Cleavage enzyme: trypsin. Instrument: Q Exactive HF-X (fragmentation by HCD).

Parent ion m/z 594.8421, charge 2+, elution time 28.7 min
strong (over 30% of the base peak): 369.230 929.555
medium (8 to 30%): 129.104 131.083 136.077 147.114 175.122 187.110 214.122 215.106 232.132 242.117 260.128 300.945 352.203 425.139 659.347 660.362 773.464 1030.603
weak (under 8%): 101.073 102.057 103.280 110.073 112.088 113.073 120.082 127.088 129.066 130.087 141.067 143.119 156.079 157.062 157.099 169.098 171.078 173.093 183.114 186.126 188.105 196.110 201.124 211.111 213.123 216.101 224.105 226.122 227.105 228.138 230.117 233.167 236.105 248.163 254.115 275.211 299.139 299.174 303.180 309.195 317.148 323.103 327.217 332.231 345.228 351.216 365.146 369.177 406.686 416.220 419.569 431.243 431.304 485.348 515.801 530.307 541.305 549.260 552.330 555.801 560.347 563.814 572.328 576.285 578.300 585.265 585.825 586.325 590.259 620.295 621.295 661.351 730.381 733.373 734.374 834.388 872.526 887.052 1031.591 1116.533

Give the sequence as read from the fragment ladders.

In neutral form, the 2+ precursor at m/z 594.8421 has a mass of 1187.670 Da.

y series, C-terminal residue first, counted from water plus a proton (19.018):
y1 147.114: +128.096 = K
y2 275.211: +128.097 = K
y3 332.231: +57.020 = G
y4 431.304: +99.073 = V
y5 560.347: +129.043 = E
y7 773.464: +213.117 = possibly G + R, or N + V (order not shown)
y8 872.526: +99.062 = V
y9 929.555: +57.029 = G
y10 1030.603: +101.048 = T
Spacing between the final y ion and MH+: 158.07 = T with the terminal +57.02

b series, read from the N-terminus, starting from a proton (1.007):
b2 260.128: +259.121 = possibly K + M (order not shown)
b3 317.148: +57.020 = G
b4 416.220: +99.072 = V

Combined: (cam)-TTGV(213.117 Da)EVGKK. These steps give only the mass of each gap.

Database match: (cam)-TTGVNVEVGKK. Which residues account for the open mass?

- NV: calculated 213.111, observed 213.117
Its calculated mass is 1187.651 Da, and the precursor gives 1187.670.

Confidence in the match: 85%
Explained peaks: 929.555 y9; 129.104 y1-H2O; 131.083 a1; 773.464 y7; 232.132 a2; 260.128 b2; 1030.603 y10; 242.117 b2-H2O; 147.114 y1; 332.231 y3; 130.087 y1-NH3; 431.304 y4; 317.148 b3; 872.526 y8; 416.220 b4; 275.211 y2; 299.139 b3-H2O; 586.325 p-NH3²⁺; 560.347 y5; 515.801 y10²⁺; 585.825 p-H2O²⁺; 102.057 imm(E)